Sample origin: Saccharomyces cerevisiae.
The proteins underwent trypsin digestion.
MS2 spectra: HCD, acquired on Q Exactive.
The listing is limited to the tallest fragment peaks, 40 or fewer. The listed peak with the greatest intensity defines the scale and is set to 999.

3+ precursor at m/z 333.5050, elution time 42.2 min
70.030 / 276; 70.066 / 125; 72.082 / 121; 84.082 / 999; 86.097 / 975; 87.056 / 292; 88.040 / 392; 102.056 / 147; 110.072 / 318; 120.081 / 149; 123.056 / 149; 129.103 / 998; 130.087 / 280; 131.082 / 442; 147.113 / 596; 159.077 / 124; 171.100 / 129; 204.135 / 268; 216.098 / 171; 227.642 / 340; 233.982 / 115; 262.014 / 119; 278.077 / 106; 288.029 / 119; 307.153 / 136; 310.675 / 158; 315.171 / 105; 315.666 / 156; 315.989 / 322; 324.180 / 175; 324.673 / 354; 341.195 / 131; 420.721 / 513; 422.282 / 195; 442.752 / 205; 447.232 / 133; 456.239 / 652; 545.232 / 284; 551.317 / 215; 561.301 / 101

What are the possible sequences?
SADRDLHGK - 0.99

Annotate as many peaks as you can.
y1 (147.113); y2 (204.135); y3 (341.195); y3++ (171.100); y4++ (227.642); y7++ (420.721); y8++ (456.239); b2 (159.077); b5 (545.232); y1-H2O (129.103); y1-NH3 (130.087); y8-H2O++ (447.232); a2 (131.082); imm. K-NH3 (84.082); imm. L/I (86.097); imm. D (88.040); imm. H (110.072)

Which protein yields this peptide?
U3 small nucleolar RNA-associated protein 5 (UTP5, Q04177), residues 340 to 348.